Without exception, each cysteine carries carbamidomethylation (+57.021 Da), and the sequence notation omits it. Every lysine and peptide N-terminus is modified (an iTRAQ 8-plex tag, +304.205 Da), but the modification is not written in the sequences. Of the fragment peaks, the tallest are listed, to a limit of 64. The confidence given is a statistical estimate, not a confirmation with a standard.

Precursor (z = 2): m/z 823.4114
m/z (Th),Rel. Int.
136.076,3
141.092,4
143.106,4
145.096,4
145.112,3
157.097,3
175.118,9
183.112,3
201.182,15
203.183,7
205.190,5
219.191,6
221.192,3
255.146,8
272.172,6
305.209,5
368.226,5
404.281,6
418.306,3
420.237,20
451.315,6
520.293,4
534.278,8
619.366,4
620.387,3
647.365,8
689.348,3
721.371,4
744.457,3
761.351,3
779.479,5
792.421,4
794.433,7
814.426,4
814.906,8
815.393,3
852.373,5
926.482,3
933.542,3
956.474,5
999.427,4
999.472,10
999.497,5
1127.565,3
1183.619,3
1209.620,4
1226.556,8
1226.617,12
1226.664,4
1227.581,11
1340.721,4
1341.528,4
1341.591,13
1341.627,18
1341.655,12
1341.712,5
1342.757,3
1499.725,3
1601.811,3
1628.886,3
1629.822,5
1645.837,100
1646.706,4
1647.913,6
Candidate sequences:
1) DNIFMSNTFPR	very high
Mods: only the fixed ones | Theoretical neutral mass: 1644.8237 Da | Precursor mass error: -9.4 ppm | Bonds covered: 9 of 10 | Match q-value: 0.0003 | Neutral mass: 1644.808 Da | Stretches of unproven order: S6-N7
Ions assigned: y1+ 175.12; y2-NH3+ 255.15; y2+ 272.17; intact tag 305.21; b1+ 420.24; y4+ 520.29; b2+ 534.28; a3+ 619.37; b3+ 647.37; y6+ 721.37; b4+ 794.43; precursor-H2O++ 814.43; precursor-NH3++ 814.91; y8+ 999.47; y10+ 1226.62; b8+ 1227.58; precursor+ 1645.84

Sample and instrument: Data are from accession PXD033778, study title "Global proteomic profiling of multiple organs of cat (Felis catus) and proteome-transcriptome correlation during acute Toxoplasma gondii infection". Organism: Felis catus. Sample conditions: time: 7 days post-infection. Protein digestion was performed with trypsin. Acquisition was done on TripleTOF 5600.